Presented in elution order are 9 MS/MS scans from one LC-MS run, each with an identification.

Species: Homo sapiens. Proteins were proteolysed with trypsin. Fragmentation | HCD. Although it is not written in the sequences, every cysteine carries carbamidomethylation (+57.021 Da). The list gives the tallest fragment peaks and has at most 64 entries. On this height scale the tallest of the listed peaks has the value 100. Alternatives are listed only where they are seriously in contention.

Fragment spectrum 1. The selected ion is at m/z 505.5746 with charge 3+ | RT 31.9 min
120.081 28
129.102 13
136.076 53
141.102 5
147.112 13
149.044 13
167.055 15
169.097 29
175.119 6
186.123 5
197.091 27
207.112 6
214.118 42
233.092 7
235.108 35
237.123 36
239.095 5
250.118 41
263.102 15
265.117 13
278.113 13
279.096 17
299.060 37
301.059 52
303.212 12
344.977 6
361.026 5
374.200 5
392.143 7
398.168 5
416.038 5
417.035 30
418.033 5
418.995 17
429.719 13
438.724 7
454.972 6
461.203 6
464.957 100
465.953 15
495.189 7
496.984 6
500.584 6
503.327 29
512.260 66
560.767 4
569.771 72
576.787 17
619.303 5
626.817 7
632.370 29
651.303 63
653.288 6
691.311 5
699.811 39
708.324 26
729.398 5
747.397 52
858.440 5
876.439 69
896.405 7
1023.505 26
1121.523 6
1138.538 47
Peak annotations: 120.081 (imm(F)) | 129.102 (y1-H2O) | 136.076 (imm(Y)) | 147.112 (y1) | 186.123 (a2) | 197.091 (b2-NH3) | 214.118 (b2) | 235.108 (N[Deamidated]F-CO internal) | 250.118 (NY-CO internal) | 263.102 (N[Deamidated]F internal) | 278.113 (NY internal) | 279.096 (YN[Deamidated] internal) | 303.212 (y2) | 374.200 (y6(2+)) | 392.143 (N[Deamidated]FE internal) | 429.719 (y7-H2O(2+)) | 438.724 (y7(2+)) | 503.327 (y4) | 512.260 (y8(2+)) | 560.767 (y9-H2O(2+)) | 569.771 (y9(2+)) | 632.370 (y5) | 651.303 (y10(2+)) | 699.811 (y11-NH3(2+)) | 708.324 (y11(2+)) | 747.397 (y6) | 876.439 (y7) | 1023.505 (y8) | 1138.538 (y9)
Top candidate: VNYN[Deamidated]FEDETVRK
Match probability: 0.99
Theoretical neutral mass: 1513.7049 Da
Precursor error: -1.9 ppm
Backbone bonds with an ion: 10 of 11

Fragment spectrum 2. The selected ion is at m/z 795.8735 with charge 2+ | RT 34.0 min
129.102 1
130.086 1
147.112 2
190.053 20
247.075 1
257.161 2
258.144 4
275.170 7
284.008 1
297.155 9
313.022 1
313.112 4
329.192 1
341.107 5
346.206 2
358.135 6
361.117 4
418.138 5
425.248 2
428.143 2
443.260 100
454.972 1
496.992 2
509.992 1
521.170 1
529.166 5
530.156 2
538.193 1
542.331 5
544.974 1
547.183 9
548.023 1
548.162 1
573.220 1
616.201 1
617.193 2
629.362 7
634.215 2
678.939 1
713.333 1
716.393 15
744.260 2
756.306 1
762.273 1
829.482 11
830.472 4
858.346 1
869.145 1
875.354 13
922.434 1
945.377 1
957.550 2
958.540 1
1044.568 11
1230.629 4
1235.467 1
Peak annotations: 129.102 (y1-H2O) | 130.086 (y1-NH3) | 147.112 (y1) | 190.053 (b1) | 247.075 (b2) | 257.161 (y2-H2O) | 258.144 (y2-NH3) | 275.170 (y2) | 297.155 (PAQ internal) | 346.206 (y3) | 358.135 (GNGE internal) | 361.117 (b3) | 418.138 (b4) | 425.248 (y4-H2O) | 443.260 (y4) | 529.166 (b5-H2O) | 530.156 (b5-NH3) | 542.331 (y5) | 547.183 (b5) | 616.201 (b6-H2O) | 617.193 (b6-NH3) | 629.362 (y6) | 634.215 (b6) | 716.393 (y7) | 744.260 (b7-H2O) | 762.273 (b7) | 829.482 (y8) | 875.354 (b8) | 957.550 (y9) | 1044.568 (y10) | 1230.629 (y12)
Top candidate: [Acetyl]-M[Oxidation]GNGESQLSSVPAQK
Match probability: 0.99
Theoretical neutral mass: 1589.7355 Da
Precursor error: -1.9 ppm
Backbone bonds with an ion: 14 of 14

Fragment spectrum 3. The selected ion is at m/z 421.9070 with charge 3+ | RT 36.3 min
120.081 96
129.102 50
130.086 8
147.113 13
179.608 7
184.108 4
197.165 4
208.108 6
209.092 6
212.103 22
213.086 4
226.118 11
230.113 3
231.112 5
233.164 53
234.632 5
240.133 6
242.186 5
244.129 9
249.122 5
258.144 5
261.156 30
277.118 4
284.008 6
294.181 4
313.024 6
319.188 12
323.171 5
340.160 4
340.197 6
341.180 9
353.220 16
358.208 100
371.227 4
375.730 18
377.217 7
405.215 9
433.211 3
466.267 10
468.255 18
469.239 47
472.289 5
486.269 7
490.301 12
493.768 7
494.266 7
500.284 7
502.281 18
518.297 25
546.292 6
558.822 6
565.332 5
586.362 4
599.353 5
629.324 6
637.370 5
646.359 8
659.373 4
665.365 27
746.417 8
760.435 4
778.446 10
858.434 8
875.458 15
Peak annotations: 120.081 (imm(F)) | 129.102 (y1-H2O) | 130.086 (y1-NH3) | 147.113 (y1) | 179.608 (y3(2+)) | 184.108 (PN-CO internal) | 212.103 (PN internal) | 226.118 (QP internal) | 233.164 (a2) | 240.133 (KE-H2O internal) | 242.186 (IK internal) | 244.129 (y2-NH3) | 249.122 (EF-CO internal) | 258.144 (KE internal) | 261.156 (b2) | 277.118 (EF internal) | 340.160 (QPN internal) | 340.197 (y3-H2O) | 341.180 (y3-NH3) | 353.220 (IKE-H2O internal) | 358.208 (y3) | 371.227 (IKE internal) | 405.215 (KEF internal) | 468.255 (y4-H2O) | 469.239 (y4-NH3) | 486.269 (y4) | 490.301 (a4) | 493.768 (b8-NH3(2+)) | 494.266 (b8-NH3(2+)+i) | 500.284 (b4-H2O) | 502.281 (b8(2+)) | 518.297 (b4) | 558.822 (y9(2+)) | 599.353 (y5) | 637.370 (a5) | 665.365 (b5) | 746.417 (y6) | 760.435 (b6-H2O) | 778.446 (b6) | 858.434 (y7-NH3) | 875.458 (y7)
Top candidate: FIKEFLQPNK
Match probability: 0.99
Theoretical neutral mass: 1262.7023 Da
Precursor error: -2.5 ppm
Backbone bonds with an ion: 9 of 9

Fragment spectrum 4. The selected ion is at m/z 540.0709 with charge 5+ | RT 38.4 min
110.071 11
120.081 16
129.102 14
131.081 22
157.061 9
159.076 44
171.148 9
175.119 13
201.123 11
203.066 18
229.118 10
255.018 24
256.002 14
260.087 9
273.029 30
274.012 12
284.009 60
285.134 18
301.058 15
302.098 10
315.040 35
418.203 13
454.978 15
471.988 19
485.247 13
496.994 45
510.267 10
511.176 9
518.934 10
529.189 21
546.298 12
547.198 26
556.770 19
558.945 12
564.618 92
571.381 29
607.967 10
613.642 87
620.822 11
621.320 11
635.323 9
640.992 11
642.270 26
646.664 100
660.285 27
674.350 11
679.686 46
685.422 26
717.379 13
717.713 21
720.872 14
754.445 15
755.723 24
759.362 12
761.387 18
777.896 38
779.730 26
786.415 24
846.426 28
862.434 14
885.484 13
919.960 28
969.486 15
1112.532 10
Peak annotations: 110.071 (imm(H)) | 120.081 (imm(F)) | 131.081 (a2) | 159.076 (b2) | 175.119 (y1) | 201.123 (SL internal) | 203.066 (SD internal) | 229.118 (DL internal) | 260.087 (GSD internal) | 285.134 (FH internal) | 302.098 (DAD internal) | 418.203 (y3) | 518.934 (y13(3+)) | 529.189 (b6-H2O) | 546.298 (y4) | 547.198 (b6) | 556.770 (y9(2+)) | 564.618 (y14(3+)) | 613.642 (y15(3+)) | 620.822 (y10(2+)) | 621.320 (y10(2+)+i) | 642.270 (b7-H2O) | 646.664 (y16(3+)) | 660.285 (b7) | 674.350 (y5) | 679.686 (y17(3+)) | 717.379 (y18(3+)) | 717.713 (y18(3+)+i) | 720.872 (y12(2+)) | 755.723 (y19(3+)) | 761.387 (y6) | 777.896 (y13(2+)) | 846.426 (y14(2+)) | 862.434 (y7) | 919.960 (y15(2+)) | 969.486 (y16(2+)) | 1112.532 (y9)
Top candidate: TGSDADLVVFHNSLKSYTSQKNER
Match probability: 0.99
Theoretical neutral mass: 2695.3202 Da
Precursor error: -0.8 ppm
Backbone bonds with an ion: 17 of 23

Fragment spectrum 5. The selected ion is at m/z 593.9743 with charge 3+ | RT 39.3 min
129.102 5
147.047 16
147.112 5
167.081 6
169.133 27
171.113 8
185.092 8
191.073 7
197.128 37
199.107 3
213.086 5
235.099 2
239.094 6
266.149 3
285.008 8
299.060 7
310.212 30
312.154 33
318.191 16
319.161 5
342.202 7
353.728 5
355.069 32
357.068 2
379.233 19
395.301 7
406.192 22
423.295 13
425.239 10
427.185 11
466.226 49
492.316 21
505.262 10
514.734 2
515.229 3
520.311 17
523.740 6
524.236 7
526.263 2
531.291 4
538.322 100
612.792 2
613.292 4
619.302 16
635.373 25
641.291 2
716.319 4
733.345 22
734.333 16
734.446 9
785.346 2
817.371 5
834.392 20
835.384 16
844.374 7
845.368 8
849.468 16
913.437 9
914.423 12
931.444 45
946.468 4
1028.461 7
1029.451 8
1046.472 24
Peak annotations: 129.102 (y1-H2O) | 147.112 (y1) | 169.133 (a2) | 171.113 (PT-CO internal) | 185.092 (DP-CO internal) | 197.128 (b2) | 199.107 (PT internal) | 213.086 (DP internal) | 310.212 (b3) | 312.154 (DPV internal) | 319.161 (y3) | 342.202 (ILD internal) | 395.301 (a4) | 406.192 (y4) | 423.295 (b4) | 425.239 (LDPV internal) | 466.226 (y9(2+)) | 505.262 (y5) | 514.734 (y10-H2O(2+)) | 515.229 (y10-NH3(2+)) | 520.311 (b5-H2O) | 523.740 (y10(2+)) | 526.263 (PTNNV internal) | 538.322 (b5) | 612.792 (y12-H2O(2+)) | 613.292 (y12-NH3(2+)) | 619.302 (y6) | 635.373 (b6) | 716.319 (y7-NH3) | 733.345 (y7) | 734.446 (b7) | 817.371 (y8-NH3) | 834.392 (y8) | 849.468 (b8) | 913.437 (y9-H2O) | 914.423 (y9-NH3) | 931.444 (y9) | 1028.461 (y10-H2O) | 1029.451 (y10-NH3) | 1046.472 (y10)
Top candidate: PVILDPVDPTNNVSGDK
Match probability: 0.99
Theoretical neutral mass: 1778.9050 Da
Precursor error: -2.2 ppm
Backbone bonds with an ion: 14 of 16

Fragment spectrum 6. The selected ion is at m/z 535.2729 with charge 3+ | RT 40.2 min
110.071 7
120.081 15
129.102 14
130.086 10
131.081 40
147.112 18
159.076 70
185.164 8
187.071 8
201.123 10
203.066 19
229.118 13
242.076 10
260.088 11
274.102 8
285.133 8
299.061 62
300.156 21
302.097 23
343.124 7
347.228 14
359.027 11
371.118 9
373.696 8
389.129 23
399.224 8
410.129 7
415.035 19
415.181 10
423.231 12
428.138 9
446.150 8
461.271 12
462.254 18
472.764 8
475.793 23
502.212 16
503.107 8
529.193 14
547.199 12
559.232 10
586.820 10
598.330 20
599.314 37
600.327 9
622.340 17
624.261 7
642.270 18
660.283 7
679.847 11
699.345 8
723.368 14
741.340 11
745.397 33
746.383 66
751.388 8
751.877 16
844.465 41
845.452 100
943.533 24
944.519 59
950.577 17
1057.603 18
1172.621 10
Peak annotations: 110.071 (imm(H)) | 120.081 (imm(F)) | 129.102 (y1-H2O) | 130.086 (y1-NH3) | 131.081 (a2) | 147.112 (y1) | 159.076 (b2) | 187.071 (DA internal) | 201.123 (SL internal) | 203.066 (SD internal) | 229.118 (DL internal) | 242.076 (GSD-H2O internal) | 260.088 (GSD internal) | 274.102 (SDA internal) | 285.133 (FH internal) | 300.156 (ADL internal) | 302.097 (DAD internal) | 343.124 (b4-H2O) | 347.228 (y3) | 373.696 (y6(2+)) | 389.129 (SDAD internal) | 399.224 (ADLV internal) | 415.181 (DADL internal) | 423.231 (y7(2+)) | 462.254 (y4) | 472.764 (y8(2+)) | 529.193 (b6-H2O) | 547.199 (b6) | 586.820 (y10(2+)) | 599.314 (y5) | 622.340 (y11(2+)) | 642.270 (b7-H2O) | 660.283 (b7) | 679.847 (y12(2+)) | 723.368 (y13(2+)) | 741.340 (b8-H2O) | 746.383 (y6) | 751.877 (y14(2+)) | 845.452 (y7) | 944.519 (y8) | 1057.603 (y9) | 1172.621 (y10)
Top candidate: TGSDADLVVFHN[Deamidated]SLK
Match probability: 0.90
Theoretical neutral mass: 1602.7890 Da
Precursor error: +4.9 ppm
Backbone bonds with an ion: 13 of 14

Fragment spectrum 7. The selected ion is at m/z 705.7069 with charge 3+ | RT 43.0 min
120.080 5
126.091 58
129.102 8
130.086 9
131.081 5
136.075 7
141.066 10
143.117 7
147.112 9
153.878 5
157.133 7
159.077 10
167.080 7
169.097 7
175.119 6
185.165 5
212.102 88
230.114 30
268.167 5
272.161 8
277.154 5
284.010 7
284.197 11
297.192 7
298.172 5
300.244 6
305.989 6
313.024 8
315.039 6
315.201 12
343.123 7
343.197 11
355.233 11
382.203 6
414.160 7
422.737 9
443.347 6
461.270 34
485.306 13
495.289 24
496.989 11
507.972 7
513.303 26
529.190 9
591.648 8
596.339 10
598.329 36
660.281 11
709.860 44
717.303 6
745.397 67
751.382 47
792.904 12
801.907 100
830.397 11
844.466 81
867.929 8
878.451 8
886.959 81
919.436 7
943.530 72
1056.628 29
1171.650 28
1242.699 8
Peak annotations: 120.080 (imm(F)) | 126.091 (imm(K(ac)-NH3)) | 129.102 (y1-H2O) | 130.086 (y1-NH3) | 131.081 (a2) | 141.066 (b2-H2O) | 143.117 (imm(K(ac))) | 147.112 (y1) | 159.077 (b2) | 212.102 (b3-H2O) | 230.114 (b3) | 272.161 (K[Acetyl]T internal) | 284.197 (LK[Acetyl] internal) | 315.201 (a4) | 343.197 (b4) | 355.233 (ALK[Acetyl] internal) | 422.737 (y7(2+)) | 461.270 (y4) | 485.306 (a5) | 495.289 (b5-H2O) | 513.303 (b5) | 596.339 (b6-H2O) | 598.329 (y5) | 745.397 (y6) | 751.382 (y14(2+)) | 792.904 (y15-H2O(2+)) | 801.907 (y15(2+)) | 844.466 (y7) | 878.451 (y16-NH3(2+)) | 886.959 (y16(2+)) | 943.530 (y8) | 1056.628 (y9) | 1171.650 (y10) | 1242.699 (y11)
Top candidate: GTALK[Acetyl]TGSDADLVVFHNSLK
Match probability: 0.99
Theoretical neutral mass: 2114.1008 Da
Precursor error: -0.9 ppm
Backbone bonds with an ion: 14 of 19

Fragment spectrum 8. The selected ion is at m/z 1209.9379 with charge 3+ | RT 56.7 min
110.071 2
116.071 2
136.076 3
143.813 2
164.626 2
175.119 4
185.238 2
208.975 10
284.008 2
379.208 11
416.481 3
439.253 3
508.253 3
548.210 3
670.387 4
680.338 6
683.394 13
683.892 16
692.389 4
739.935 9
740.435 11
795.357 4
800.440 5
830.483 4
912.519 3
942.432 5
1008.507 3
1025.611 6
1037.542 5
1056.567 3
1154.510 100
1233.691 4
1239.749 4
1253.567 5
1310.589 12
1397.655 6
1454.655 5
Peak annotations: 136.076 (imm(Y)) | 175.119 (y1) | 379.208 (y3) | 508.253 (y4) | 670.387 (PPKYAL internal) | 680.338 (y6) | 683.394 (b13-H2O(2+)) | 683.892 (b13-NH3(2+)) | 692.389 (b13(2+)) | 739.935 (b14-H2O(2+)) | 740.435 (b14-NH3(2+)) | 795.357 (y7) | 830.483 (b15(2+)) | 942.432 (y8) | 1056.567 (b10) | 1154.510 (y10) | 1253.567 (y11) | 1310.589 (y12) | 1397.655 (y13) | 1454.655 (y14)
Top candidate: GSLPPKYALELLTIYAWEQGSGVPDFDTAEGFR
Match probability: 0.90
Theoretical neutral mass: 3626.7933 Da
Precursor error: -0.4 ppm
Backbone bonds with an ion: 14 of 32

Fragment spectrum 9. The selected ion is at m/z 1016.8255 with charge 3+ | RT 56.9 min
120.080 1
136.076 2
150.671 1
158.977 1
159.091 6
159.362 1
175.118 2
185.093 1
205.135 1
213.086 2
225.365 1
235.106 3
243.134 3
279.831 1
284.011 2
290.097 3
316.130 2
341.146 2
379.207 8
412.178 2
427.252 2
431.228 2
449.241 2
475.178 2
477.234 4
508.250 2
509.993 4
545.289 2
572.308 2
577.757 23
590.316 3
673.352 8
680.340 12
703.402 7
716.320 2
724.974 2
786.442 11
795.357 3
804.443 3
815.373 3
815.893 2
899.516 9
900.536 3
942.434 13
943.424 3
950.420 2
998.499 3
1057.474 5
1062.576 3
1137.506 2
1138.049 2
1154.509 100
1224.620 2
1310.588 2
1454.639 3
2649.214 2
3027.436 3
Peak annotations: 120.080 (imm(F)) | 136.076 (imm(Y)) | 159.091 (imm(W)) | 175.118 (y1) | 185.093 (PD-CO internal) | 213.086 (PD internal) | 235.106 (b2) | 243.134 (LE internal) | 316.130 (WE internal) | 379.207 (y3) | 427.252 (ALEL internal) | 449.241 (a4) | 475.178 (PDFD internal) | 477.234 (b4) | 508.250 (y4) | 572.308 (b5-H2O) | 577.757 (y10(2+)) | 590.316 (b5) | 680.340 (y6) | 703.402 (b6) | 786.442 (b7-H2O) | 795.357 (y7) | 804.443 (b7) | 899.516 (b8-H2O) | 942.434 (y8) | 1057.474 (y9) | 1062.576 (b9-H2O) | 1154.509 (y10) | 1310.588 (y12) | 1454.639 (y14)
Top candidate: YALELLTIYAWEQGSGVPDFDTAEGFR
Match probability: 0.99
Theoretical neutral mass: 3047.4553 Da
Precursor error: -0.2 ppm
Backbone bonds with an ion: 15 of 26